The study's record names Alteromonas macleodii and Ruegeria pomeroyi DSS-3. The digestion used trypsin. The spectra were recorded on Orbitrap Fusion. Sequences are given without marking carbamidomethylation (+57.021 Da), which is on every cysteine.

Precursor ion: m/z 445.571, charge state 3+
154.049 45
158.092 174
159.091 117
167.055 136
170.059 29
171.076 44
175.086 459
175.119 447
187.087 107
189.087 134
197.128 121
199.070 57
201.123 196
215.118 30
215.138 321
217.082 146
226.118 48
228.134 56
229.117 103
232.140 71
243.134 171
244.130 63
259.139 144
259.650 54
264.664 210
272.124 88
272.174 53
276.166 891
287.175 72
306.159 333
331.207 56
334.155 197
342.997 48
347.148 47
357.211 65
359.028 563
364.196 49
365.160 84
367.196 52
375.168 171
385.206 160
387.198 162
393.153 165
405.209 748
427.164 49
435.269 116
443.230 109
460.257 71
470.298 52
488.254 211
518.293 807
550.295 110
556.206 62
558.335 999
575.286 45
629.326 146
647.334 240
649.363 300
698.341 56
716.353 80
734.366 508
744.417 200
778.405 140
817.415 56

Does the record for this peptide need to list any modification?
Modifications to report: none.

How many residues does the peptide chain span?
Residue count: 11.

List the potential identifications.
MKDILSELETR (prob. 99%)

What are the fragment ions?
158.092: y1-NH3, 175.119: y1, 189.087: internal-SE-CO, 199.070: internal-SE-H2O, 201.123: internal-LS, 217.082: internal-SE, 229.117: internal-DI, 244.130: internal-KD, 259.139: y2-NH3, 259.650: y4^2, 276.166: y2, 357.211: internal-KDI, 375.168: b3, 387.198: y3-H2O, 405.209: y3, 460.257: a4, 470.298: internal-KDIL, 488.254: b4, 518.293: y4, 629.326: y5-H2O, 647.334: y5, 716.353: y6-H2O, 734.366: y6, 817.415: b7
Another precursor seems to contribute: LEVDLFR, charge 2, m/z 446.25; its peaks: 243.134: b2, 435.269: y3, 550.295: y4, 649.363: y5, 778.405: y6